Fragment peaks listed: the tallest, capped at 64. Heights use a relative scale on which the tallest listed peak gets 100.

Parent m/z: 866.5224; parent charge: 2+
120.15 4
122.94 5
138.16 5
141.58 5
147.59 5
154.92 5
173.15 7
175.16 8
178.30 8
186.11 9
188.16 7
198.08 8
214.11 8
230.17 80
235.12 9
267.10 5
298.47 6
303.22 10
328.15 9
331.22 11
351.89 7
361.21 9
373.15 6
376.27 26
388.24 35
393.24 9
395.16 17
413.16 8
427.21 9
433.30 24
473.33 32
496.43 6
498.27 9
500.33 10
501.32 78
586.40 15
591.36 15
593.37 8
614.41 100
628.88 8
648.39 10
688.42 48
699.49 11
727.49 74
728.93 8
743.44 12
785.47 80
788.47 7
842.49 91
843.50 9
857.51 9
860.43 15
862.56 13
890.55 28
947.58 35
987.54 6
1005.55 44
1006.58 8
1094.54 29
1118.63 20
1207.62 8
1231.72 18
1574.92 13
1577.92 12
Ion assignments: 230.17 whole tag, 303.22 a1, 331.22 b1, 376.27 y1, 388.24 b2, 393.24 y6 2+, 433.30 y2, 473.33 a3, 501.32 b3, 591.36 y4, 614.41 b4, 688.42 y5, 699.49 a5, 727.49 b5, 785.47 y6, 842.49 y7, 862.56 a6, 890.55 b6, 947.58 b7, 987.54 y8-H2O, 1005.55 y8, 1118.63 y9, 1231.72 y10
ID: [TMT6plex]-TGILLYGPPGTGK[TMT6plex]
How sure: 99%
PTMs: a TMT 6/10/11-plex tag on the N-terminus and a TMT 6/10/11-plex tag on K13
Theoretical neutral mass: 1731.0337 Da
Precursor mass error: -2.0 ppm
Intensity explained: 71%
Backbone bonds with an ion: 11 of 12
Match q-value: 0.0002
Observed mass: 1731.030 Da
Residues whose order the peaks leave open: G10-T11

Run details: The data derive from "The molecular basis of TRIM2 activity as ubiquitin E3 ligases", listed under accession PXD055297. Organisms in this study: Homo sapiens and Mus musculus. Recorded for this sample: method: TMT isobaric labelling, high pH reversed-phase fractionation, nanoLC-MS/MS DDA; fraction: fraction 7. The digest was prepared with trypsin. Fragmentation method: HCD.